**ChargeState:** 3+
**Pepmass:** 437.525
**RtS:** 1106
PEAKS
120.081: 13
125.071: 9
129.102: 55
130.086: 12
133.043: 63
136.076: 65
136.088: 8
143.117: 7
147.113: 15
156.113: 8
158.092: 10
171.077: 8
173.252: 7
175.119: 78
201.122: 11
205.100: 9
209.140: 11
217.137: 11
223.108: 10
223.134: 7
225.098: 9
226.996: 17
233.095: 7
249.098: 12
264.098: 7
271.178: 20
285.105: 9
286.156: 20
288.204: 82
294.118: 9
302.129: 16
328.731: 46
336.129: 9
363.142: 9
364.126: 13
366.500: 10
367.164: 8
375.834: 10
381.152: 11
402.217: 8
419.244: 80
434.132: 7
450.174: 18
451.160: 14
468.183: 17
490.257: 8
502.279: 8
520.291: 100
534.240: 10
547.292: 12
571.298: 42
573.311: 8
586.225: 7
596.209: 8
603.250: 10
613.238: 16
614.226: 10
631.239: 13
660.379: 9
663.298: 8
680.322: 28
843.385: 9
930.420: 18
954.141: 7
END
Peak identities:
  133.043 immonium C(cam)
  136.076 immonium Y
  158.092 y(1)-NH3
  175.119 y(1)
  205.100 internal TM-CO
  225.098 internal HS
  233.095 internal TM
  271.178 y(2)-NH3
  288.204 y(2)
  363.142 b(3)-H2O
  364.126 b(3)-NH3
  381.152 b(3)
  402.217 y(3)-NH3
  419.244 y(3)
  450.174 b(4)-H2O
  451.160 b(4)-NH3
  468.183 b(4)
  502.279 y(4)-H2O
  520.291 y(4)
  534.240 y(8)++
  613.238 b(5)-H2O
  614.226 b(5)-NH3
  663.298 y(5)-NH3
  680.322 y(5)
  843.385 y(6)
  930.420 y(7)
Proposed sequence: NEHSYC(+57.02)TMIR 99%
PTMs: carbamidomethylation on C6
Bond coverage: 8 of 9
Taxon: Homo sapiens
Residues whose order the peaks leave open: N1-E2

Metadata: Sample source (organism): Homo sapiens. Digestion enzyme: trypsin. The instrument in this experiment was Orbitrap Exploris 480; ions were fragmented by HCD.